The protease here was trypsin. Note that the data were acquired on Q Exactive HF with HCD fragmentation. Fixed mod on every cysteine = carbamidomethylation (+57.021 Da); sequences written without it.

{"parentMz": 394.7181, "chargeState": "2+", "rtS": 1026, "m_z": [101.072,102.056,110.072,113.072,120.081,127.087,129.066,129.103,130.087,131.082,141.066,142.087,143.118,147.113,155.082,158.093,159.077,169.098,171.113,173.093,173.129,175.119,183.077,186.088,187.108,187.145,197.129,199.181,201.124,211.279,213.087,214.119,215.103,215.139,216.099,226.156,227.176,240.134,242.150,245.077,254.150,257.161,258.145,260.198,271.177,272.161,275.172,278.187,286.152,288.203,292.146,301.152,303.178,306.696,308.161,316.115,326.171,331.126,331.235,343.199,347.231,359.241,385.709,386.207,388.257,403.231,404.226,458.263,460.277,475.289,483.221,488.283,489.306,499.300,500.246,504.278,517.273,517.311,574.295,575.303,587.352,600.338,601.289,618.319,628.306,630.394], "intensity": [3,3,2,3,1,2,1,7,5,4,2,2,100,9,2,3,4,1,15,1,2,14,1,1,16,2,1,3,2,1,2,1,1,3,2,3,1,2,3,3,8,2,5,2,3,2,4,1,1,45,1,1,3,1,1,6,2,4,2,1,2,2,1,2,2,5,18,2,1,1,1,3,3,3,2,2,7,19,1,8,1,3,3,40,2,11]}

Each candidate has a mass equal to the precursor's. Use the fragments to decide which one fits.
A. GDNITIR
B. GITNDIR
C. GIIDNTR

GITNDIR, labeled B. The counts of b and y ions that match are 2 for A, 8 for B and 3 for C.

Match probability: 0.95
Fragment assignments:
143.118 a2
158.093 y1-NH3
171.113 b2
175.119 y1
187.145 internal IT-CO
197.129 internal IT-H2O
215.139 internal IT
216.099 internal TN
254.150 b3-H2O
271.177 y2-NH3
272.161 b3
288.203 y2
301.152 y5-NH3^2+
331.126 internal TND
385.709 parent-H2O^2+
386.207 b4
403.231 y3
483.221 b5-H2O
500.246 y4-NH3
517.273 y4
601.289 y5-NH3
618.319 y5